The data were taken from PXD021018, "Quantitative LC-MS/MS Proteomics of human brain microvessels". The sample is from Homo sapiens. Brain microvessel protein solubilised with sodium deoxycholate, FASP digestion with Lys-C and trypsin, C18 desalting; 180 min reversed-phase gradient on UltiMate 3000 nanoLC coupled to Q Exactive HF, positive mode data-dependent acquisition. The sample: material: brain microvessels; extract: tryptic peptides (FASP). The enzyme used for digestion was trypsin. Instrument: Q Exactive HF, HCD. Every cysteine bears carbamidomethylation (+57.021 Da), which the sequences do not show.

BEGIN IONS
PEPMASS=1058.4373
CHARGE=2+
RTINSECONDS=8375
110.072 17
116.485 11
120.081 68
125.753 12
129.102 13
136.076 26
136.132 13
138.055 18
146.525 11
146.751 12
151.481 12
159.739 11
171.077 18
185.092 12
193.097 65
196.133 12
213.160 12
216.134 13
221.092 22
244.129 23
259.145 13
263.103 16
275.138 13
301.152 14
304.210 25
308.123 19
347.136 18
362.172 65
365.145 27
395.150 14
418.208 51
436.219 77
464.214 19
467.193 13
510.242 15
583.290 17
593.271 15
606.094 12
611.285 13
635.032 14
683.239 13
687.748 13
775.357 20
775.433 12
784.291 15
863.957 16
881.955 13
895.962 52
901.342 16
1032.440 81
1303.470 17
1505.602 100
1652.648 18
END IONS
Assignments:
y4	510.24
y6	775.36
y8	1032.44
y12	1505.60
y13	1652.65
b2	221.09
b3	308.12
b4	365.15
b5	464.21
b6	611.29
b4-H2O	347.14
b6-H2O	593.27
a2	193.10
a5	436.22
a6	583.29
SGV internal	244.13
PCH internal	395.15
PCHQC internal	683.24
imm(H)	110.07
imm(F)	120.08
imm(Y)	136.08
First choice: GYSGVFPDCTPCHQCFAL
Match confidence: 90%
Alternatives: none
Modifications: only the fixed ones | Molecular formula: C92H130N24O28S3 | Monoisotopic mass: 2114.8649 Da | Mass error: -2.3 ppm | Matched intensity: 55% | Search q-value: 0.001 | Protein: Laminin subunit beta-1 (LAMB1, P07942) | Residues: 1168-1185 | Termini: one end was not made by the enzyme